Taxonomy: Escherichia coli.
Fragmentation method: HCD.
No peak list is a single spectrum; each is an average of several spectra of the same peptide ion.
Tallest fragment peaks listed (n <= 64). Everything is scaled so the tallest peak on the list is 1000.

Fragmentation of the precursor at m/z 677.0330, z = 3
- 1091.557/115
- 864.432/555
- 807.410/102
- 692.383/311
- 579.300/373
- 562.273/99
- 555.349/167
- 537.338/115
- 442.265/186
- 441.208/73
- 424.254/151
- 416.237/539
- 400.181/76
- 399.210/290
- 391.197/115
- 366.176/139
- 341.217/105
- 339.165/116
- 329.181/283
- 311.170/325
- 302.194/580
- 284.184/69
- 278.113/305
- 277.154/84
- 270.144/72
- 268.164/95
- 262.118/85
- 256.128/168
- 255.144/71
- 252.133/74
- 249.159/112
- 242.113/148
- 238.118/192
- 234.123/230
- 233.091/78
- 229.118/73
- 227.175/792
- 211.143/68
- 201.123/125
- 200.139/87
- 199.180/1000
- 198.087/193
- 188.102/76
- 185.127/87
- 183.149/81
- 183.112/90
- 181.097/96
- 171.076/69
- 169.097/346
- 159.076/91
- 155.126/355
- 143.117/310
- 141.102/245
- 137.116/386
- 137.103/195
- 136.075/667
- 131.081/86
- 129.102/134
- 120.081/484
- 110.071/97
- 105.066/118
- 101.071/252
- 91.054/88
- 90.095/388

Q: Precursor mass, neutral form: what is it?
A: Subtract 1.00728 from the m/z and multiply the result by 3: 2028.077 Da.

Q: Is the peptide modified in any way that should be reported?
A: Yes, the peptide bears a heavy SILAC label on K19.

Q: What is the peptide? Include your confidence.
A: ILINTPASQGGIGDLYNFK(+8.01), probability 0.99

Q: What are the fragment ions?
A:
101.071 Q immonium
120.081 F immonium
131.081 AS-CO internal
136.075 Y immonium
137.116 y1-H2O
141.102 PA-CO internal
155.126 y1
159.076 AS internal
169.097 PA internal
199.180 a2
201.123 DL-CO internal
227.175 b2
229.118 DL internal
234.123 NF-CO internal
238.118 PAS-H2O internal
249.159 LY-CO internal
252.133 TPA-H2O internal
256.128 PAS internal
262.118 NF internal
270.144 TPA internal
277.154 LY internal
278.113 YN internal
284.184 y2-H2O
302.194 y2
311.170 INT-H2O internal
329.181 INT internal
341.217 LIN internal
391.197 LYN internal
399.210 y3-NH3
416.237 y3
441.208 PASQG internal
442.265 LINT internal
537.338 b5-H2O
555.349 b5
562.273 y4-NH3
579.300 y4
692.383 y5
807.410 y6
864.432 y7
1091.557 y10

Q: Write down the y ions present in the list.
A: y1, y2, y3, y4, y5, y6, y7 and y10.

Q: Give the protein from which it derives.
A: Bifunctional aldehyde-alcohol dehydrogenase AdhE (adhE, P0A9Q7), residues 394 to 412.

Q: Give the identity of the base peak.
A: The peak at m/z 199.180 is a2: the first 2 residues (IL), charge 1+, minus CO.